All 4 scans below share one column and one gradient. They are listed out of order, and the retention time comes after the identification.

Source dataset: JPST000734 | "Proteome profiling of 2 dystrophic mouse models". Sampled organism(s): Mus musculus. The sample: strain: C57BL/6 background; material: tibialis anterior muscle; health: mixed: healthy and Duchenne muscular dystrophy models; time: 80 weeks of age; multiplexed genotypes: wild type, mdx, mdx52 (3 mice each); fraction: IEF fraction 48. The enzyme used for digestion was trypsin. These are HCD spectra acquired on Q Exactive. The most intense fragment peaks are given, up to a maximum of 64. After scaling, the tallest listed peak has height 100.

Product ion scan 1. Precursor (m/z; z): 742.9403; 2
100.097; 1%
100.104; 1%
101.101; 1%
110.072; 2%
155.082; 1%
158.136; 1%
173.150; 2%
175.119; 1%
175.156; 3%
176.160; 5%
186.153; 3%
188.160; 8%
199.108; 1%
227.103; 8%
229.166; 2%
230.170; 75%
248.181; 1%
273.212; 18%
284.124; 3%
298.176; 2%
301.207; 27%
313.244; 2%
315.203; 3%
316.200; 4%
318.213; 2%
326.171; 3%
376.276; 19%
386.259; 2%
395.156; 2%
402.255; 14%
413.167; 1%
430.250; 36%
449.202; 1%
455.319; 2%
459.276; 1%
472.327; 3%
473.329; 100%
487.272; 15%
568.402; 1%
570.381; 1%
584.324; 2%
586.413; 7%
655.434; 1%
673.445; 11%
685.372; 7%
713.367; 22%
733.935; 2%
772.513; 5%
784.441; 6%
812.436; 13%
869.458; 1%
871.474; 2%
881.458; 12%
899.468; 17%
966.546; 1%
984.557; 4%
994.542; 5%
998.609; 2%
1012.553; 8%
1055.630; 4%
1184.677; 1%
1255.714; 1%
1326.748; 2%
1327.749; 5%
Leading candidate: (tmt)-AEGPEVSLPK(tmt)
Estimated confidence: firm, 99%
Labelled peaks:
m/z 155.082: int(GP)
m/z 199.108: int(PE-CO)
m/z 227.103: int(PE)
m/z 230.170: cleaved tag
m/z 273.212: a1+
m/z 284.124: int(EGP)
m/z 298.176: int(SLP)
m/z 301.207: b1+
m/z 326.171: int(PEV)
m/z 376.276: y1+
m/z 402.255: a2+
m/z 413.167: int(EGPE)
m/z 430.250: b2+
m/z 455.319: y2-H2O+
m/z 459.276: a3+
m/z 473.329: y2+
m/z 487.272: b3+
m/z 568.402: y3-H2O+
m/z 584.324: b4+
m/z 586.413: y3+
m/z 655.434: y4-H2O+
m/z 673.445: y4+
m/z 685.372: a5+
m/z 713.367: b5+
m/z 733.935: prec-H2O++
m/z 772.513: y5+
m/z 784.441: a6+
m/z 812.436: b6+
m/z 871.474: a7+
m/z 881.458: b7-H2O+
m/z 899.468: b7+
m/z 984.557: a8+
m/z 994.542: b8-H2O+
m/z 998.609: y7+
m/z 1012.553: b8+
m/z 1055.630: y8+
m/z 1184.677: y9+
Eluted at 39.2 min

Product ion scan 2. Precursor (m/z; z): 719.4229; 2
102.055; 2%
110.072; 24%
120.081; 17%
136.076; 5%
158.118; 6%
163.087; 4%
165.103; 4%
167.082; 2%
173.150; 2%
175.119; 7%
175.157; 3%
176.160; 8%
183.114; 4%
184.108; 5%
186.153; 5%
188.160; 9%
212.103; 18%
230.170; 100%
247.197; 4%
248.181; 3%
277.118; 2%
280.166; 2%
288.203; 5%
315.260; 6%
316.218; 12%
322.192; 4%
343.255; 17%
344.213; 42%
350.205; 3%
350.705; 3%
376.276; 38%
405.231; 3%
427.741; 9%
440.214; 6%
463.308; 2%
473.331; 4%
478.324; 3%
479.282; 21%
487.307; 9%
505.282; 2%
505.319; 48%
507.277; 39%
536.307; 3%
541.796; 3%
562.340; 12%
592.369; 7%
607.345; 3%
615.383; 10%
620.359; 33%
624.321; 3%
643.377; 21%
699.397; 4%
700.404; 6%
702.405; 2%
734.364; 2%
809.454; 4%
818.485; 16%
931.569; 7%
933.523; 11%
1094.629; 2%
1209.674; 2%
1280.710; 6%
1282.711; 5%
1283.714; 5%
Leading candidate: (tmt)-NYIVVDEK(tmt)
Estimated confidence: firm, 99%
Labelled peaks:
m/z 102.055: imm E
m/z 136.076: imm Y
m/z 230.170: cleaved tag
m/z 316.218: a1+
m/z 344.213: b1+
m/z 376.276: y1+
m/z 479.282: a2+
m/z 487.307: y2-H2O+
m/z 505.319: y2+
m/z 507.277: b2+
m/z 592.369: a3+
m/z 620.359: b3+
m/z 702.405: b4-NH3+
m/z 931.569: y6+
m/z 933.523: b6+
m/z 1094.629: y7+
Eluted at 38.7 min

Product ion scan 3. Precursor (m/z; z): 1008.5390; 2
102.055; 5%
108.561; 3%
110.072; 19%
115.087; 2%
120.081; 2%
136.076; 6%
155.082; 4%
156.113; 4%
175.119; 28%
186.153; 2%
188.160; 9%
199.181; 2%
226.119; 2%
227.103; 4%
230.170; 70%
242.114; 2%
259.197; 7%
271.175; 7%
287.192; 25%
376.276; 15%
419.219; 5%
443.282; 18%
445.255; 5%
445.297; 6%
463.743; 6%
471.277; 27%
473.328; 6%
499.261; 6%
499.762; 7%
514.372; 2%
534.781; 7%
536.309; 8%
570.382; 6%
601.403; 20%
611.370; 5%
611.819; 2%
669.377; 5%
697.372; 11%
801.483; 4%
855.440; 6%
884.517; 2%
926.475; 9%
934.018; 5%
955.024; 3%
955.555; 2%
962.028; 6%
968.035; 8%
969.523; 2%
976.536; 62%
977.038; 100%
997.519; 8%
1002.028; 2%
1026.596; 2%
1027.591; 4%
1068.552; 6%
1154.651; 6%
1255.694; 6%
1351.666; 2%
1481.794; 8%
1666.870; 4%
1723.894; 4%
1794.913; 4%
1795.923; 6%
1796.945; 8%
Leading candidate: (tmt)-GPSPETGAAAM(ox)AESIIIR
Estimated confidence: firm, 99%
Labelled peaks:
m/z 102.055: imm E
m/z 175.119: y1+
m/z 230.170: cleaved tag
m/z 259.197: a1+
m/z 271.175: y2-NH3+
m/z 287.192: b1+
m/z 443.282: a3+
m/z 471.277: b3+
m/z 514.372: y4+
m/z 601.403: y5+
m/z 669.377: a5+
m/z 697.372: b5+
m/z 801.483: y7+
m/z 855.440: b7+
m/z 884.517: y8-CH4SO+
m/z 926.475: b8+
m/z 955.555: y9-CH4SO+
m/z 969.523: a9+
m/z 976.536: prec-CH4SO++
m/z 977.038: prec-CH4SO++ isotope
m/z 997.519: b9+
m/z 1026.596: y10-CH4SO+
m/z 1068.552: b10+
m/z 1154.651: y12-CH4SO+
m/z 1255.694: y13-CH4SO+
m/z 1351.666: b13-CH4SO+
m/z 1481.794: y15-CH4SO+
Eluted at 46.8 min

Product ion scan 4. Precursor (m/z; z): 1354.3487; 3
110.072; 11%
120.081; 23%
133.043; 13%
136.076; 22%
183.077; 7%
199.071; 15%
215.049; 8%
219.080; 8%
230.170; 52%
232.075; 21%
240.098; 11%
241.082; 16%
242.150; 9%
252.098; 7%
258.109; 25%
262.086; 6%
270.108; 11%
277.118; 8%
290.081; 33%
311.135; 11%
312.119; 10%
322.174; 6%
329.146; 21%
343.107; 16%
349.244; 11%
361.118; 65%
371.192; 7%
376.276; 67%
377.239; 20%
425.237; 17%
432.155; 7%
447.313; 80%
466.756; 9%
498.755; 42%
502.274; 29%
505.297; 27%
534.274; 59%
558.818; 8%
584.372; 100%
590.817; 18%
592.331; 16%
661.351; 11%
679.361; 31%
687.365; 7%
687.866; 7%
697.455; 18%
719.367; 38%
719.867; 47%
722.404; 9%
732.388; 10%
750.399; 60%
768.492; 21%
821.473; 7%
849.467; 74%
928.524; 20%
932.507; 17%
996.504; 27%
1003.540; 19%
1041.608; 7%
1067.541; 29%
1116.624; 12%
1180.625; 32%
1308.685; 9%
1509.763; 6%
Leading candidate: (tmt)-FQSSAVM(ox)ALQEAC(cam)EAYLVGLFEDTNLC(cam)AIHAK(tmt)
Estimated confidence: firm, 99%
Labelled peaks:
m/z 110.072: imm H
m/z 120.081: imm F
m/z 133.043: imm C(cam)
m/z 136.076: imm Y
m/z 219.080: int(M(ox)A)
m/z 230.170: cleaved tag
m/z 232.075: int(AC(cam))
m/z 240.098: int(QE-H2O)
m/z 242.150: int(LQ)
m/z 258.109: int(QE)
m/z 262.086: int(C(cam)E-CO)
m/z 277.118: int(FE)
m/z 290.081: int(C(cam)E)
m/z 311.135: int(QEA-H2O)
m/z 329.146: int(QEA)
m/z 343.107: int(EAC(cam)-H2O)
m/z 349.244: a1+
m/z 361.118: int(EAC(cam))
m/z 371.192: int(LQE)
m/z 376.276: y1+
m/z 377.239: b1+
m/z 432.155: int(AC(cam)EA)
m/z 447.313: y2+
m/z 505.297: b2+
m/z 584.372: y3+
m/z 592.331: b3+
m/z 661.351: b4-H2O+
m/z 679.361: b4+
m/z 697.455: y4+
m/z 722.404: a5+
m/z 732.388: b5-H2O+
m/z 750.399: b5+
m/z 768.492: y5+
m/z 821.473: a6+
m/z 849.467: b6+
m/z 928.524: y6+
m/z 932.507: b7-CH4SO+
m/z 996.504: b7+
m/z 1003.540: b8-CH4SO+
m/z 1041.608: y7+
m/z 1067.541: b8+
m/z 1116.624: b9-CH4SO+
m/z 1180.625: b9+
m/z 1308.685: b10+
Eluted at 60.8 min